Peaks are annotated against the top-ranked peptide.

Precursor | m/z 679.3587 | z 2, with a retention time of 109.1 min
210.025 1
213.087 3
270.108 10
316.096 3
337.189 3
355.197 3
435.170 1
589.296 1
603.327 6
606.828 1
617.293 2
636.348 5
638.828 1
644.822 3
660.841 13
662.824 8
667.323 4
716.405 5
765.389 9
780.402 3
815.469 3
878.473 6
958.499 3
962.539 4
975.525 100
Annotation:
636.348 → y_5
765.389 → y_6
878.473 → y_7
975.525 → y_8
213.087 → b_2
270.108 → b_3
958.499 → y_8-NH3
617.293 → int PIENY
Proposed peptides:
#1 (+26)-ADGIPIENYIAR - strong
PTMs: an acetaldehyde adduct on the N-terminus
Theoretical neutral mass: 1356.7038 Da
Intensity explained: 69%
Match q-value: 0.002
Observed mass: 1356.703 Da

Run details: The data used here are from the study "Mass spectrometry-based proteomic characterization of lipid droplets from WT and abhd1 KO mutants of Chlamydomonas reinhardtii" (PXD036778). The sample comes from Chlamydomonas reinhardtii. Lipid droplets were isolated from nitrogen-starved Chlamydomonas reinhardtii wild type and two abhd1 insertional knockout mutants. Label-free proteomics compares the LD protein composition between the mutants and wild type, with three replicates each. Experimental condition: material: isolated lipid droplets; treatment: nitrogen starvation; genotype: wild type. The digestion used trypsin. These spectra were measured on Q Exactive HF.